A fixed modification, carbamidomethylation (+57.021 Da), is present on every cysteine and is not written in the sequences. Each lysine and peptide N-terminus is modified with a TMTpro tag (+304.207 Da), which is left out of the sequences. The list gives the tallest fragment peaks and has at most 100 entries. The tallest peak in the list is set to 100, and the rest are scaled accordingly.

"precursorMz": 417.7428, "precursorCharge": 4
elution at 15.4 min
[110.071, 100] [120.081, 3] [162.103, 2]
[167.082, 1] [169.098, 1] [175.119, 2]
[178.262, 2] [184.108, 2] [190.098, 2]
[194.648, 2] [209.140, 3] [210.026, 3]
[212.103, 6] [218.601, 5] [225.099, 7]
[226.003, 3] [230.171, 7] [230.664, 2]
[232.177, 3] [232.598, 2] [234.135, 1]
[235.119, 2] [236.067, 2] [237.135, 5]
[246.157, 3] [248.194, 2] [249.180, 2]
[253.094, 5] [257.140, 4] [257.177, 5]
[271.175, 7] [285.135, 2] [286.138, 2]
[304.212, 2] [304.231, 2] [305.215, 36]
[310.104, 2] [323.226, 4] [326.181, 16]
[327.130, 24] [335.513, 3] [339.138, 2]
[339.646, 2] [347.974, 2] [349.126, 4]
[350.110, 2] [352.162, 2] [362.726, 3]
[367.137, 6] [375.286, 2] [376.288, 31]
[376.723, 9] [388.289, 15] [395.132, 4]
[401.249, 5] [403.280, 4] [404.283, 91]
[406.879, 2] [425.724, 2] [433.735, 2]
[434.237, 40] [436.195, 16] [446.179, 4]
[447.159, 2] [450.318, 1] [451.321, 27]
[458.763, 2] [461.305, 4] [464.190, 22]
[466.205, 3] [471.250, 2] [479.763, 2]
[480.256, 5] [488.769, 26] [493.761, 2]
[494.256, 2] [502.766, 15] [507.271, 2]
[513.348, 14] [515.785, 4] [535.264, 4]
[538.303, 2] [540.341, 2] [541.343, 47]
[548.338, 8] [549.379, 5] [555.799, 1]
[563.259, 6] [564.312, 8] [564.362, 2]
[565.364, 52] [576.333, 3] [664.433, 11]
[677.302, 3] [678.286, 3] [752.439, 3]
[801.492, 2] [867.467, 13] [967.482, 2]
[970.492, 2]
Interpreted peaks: 451.321 y1, 565.364 y2, 664.433 y3, 801.492 y4, 401.249 y4++, 458.763 y5++, 515.785 y6++, 564.312 y7++, 404.283 b1, 541.343 b2, 271.175 b2++, 752.439 b4, 376.723 b4++, 867.467 b5, 434.237 b5++, 502.766 b6++, 335.513 b6+++, 548.338 y2-NH3, 507.271 y6-NH3++, 555.799 y7-NH3++, 425.724 b5-NH3++, 493.761 b6-H2O++, 494.256 b6-NH3++, 376.288 a1, 513.348 a2, 184.108 int(PN-CO), 209.140 int(HV-CO), 212.103 int(PN), 225.099 int(DH-CO), 235.119 int(HP), 237.135 int(HV), 253.094 int(DH), 327.130 int(PND), 352.162 int(DHV), 367.137 int(NDH), 464.190 int(HPND), 466.205 int(NDHV), 563.259 int(PNDHV), 677.302 int(PNDHVN), 110.071 imm H, 305.215 tag ion
Ranking:
  VHPNDHVNK 99%
Chemical formula: C61[13C]14H120N18[15N]4O20; Mass error: +1.2 ppm; Bond coverage: 8 of 8; Protein match: Fumarate hydratase, mitochondrial (Fh, P97807); Organism: Mus musculus; Peptide ends: one end was not made by the enzyme

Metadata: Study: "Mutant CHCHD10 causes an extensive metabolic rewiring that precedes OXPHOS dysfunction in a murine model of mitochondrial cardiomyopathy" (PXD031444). Sample origin: Mus musculus. Experimental condition: material: heart. Proteins were digested with trypsin. Mass spectrometer: Orbitrap Fusion Lumos. Fragmentation method: HCD.